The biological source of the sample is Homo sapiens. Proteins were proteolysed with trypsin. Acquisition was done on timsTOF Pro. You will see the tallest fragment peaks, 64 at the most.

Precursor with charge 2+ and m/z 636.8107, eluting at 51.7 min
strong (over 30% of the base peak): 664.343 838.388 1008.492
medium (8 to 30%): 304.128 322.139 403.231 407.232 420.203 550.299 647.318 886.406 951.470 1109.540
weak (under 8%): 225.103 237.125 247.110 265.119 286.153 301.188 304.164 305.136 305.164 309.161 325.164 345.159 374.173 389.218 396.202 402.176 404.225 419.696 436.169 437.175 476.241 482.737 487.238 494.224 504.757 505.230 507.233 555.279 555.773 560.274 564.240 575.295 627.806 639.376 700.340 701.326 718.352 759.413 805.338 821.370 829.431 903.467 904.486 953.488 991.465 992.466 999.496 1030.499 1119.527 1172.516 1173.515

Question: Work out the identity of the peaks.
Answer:
a2 237.125
b2-H2O 247.110
b2 265.119
y2-H2O 286.153
b3-H2O 304.128
y2 304.164
b3 322.139
int(GLC[Propionamide]) 345.159
y3 403.231
y6^2+ 419.696
int(C[Propionamide]NF) 436.169
y7^2+ 476.241
y8^2+ 504.757
y4 550.299
y9^2+ 555.279
p-H2O^2+ 627.806
y5-NH3 647.318
y5 664.343
y6-NH3 821.370
y6 838.388
y7 951.470
y8-NH3 991.465
y8 1008.492
y9 1109.540

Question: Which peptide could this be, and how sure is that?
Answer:
* YTGLC[Propionamide]NFVER, 99%

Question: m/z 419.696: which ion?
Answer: m/z 419.696, ion y6^2+, the last 6 residues (CNFVER), charge 2+.